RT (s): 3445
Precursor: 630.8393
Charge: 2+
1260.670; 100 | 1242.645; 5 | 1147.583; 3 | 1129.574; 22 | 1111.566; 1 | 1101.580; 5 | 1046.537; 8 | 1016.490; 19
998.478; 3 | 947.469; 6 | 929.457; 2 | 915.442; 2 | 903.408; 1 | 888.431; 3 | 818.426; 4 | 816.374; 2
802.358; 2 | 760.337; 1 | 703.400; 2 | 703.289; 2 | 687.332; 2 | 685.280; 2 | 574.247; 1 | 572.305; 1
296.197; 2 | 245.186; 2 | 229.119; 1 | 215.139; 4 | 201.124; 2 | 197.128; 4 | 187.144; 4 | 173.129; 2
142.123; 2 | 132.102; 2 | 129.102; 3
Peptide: ITVEDSDKQLL [0.99]
Mods: none
Monoisotopic mass: 1259.6609 Da
Share of listed intensity explained: 89%
Source protein: Mitochondrial disaggregase (CLPB, Q9H078)
Position in protein: 651-661
Residues whose order the peaks leave open: S6-D7
Peaks accounted for:
132.102 → y1
173.129 → internal TV-CO
187.144 → a2
197.128 → b2-H2O
201.124 → internal TV
215.139 → b2
229.119 → internal VE
245.186 → y2
296.197 → b3-H2O
703.400 → y6
760.337 → b7
818.426 → y7
888.431 → b8
929.457 → y8-H2O
947.469 → y8
998.478 → b9-H2O
1016.490 → b9
1046.537 → y9
1101.580 → a10
1111.566 → b10-H2O
1129.574 → b10
1147.583 → y10
1260.670 → parent

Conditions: The material is from Homo sapiens. Experimental condition: run type: fraction series; strain: SK-N-MC expressing HLA-A*02:01; material: cells; health: Ewing sarcoma; treatment: untreated; extract: HLA class I peptides (bb7.2 immunoprecipitation); fraction: 9. The experiment did not involve protease digestion of the sample. Instrument for these spectra: Orbitrap Fusion.